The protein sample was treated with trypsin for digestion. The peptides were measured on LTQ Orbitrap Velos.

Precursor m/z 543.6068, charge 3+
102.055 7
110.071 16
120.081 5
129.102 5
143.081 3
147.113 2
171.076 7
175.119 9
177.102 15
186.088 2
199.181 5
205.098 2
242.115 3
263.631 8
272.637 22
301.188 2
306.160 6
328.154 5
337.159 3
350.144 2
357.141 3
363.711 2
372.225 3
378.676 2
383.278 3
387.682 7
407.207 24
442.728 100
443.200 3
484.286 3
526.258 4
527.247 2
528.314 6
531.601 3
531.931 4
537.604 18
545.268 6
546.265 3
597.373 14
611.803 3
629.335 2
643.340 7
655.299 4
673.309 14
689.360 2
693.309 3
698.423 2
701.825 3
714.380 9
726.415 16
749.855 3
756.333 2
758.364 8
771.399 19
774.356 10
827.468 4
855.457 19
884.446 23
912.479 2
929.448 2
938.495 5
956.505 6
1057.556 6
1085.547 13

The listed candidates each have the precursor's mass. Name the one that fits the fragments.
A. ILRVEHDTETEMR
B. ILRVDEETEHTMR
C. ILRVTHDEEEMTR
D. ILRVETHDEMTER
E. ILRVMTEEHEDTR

ILRVDEETEHTMR, listed as B. Matches (b and y ions) = 5 for A, 18 for B, 6 for C, 4 for D and 4 for E.

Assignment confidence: very high, 99%
Assignments: imm E at 102.055; imm H at 110.071; y1 at 175.119; a2 at 199.181; y4-H2O^2 at 263.631; y4^2 at 272.637; y2 at 306.160; y5-H2O^2 at 328.154; y5^2 at 337.159; b6^2 at 363.711; y6-H2O^2 at 378.676; b3 at 383.278; y6^2 at 387.682; y3 at 407.207; y7-H2O^2 at 443.200; int LRVD at 484.286; y4-H2O at 526.258; p-H2O^3 at 537.604; b5 at 597.373; b10^2 at 611.803; y5-H2O at 655.299; y5 at 673.309; y11-NH3^2 at 693.309; a6 at 698.423; y11^2 at 701.825; b6 at 726.415; y12-NH3^2 at 749.855; y12^2 at 758.364; y6 at 774.356; a7 at 827.468; b7 at 855.457; b8-H2O at 938.495; b8 at 956.505; a9 at 1057.556; b9 at 1085.547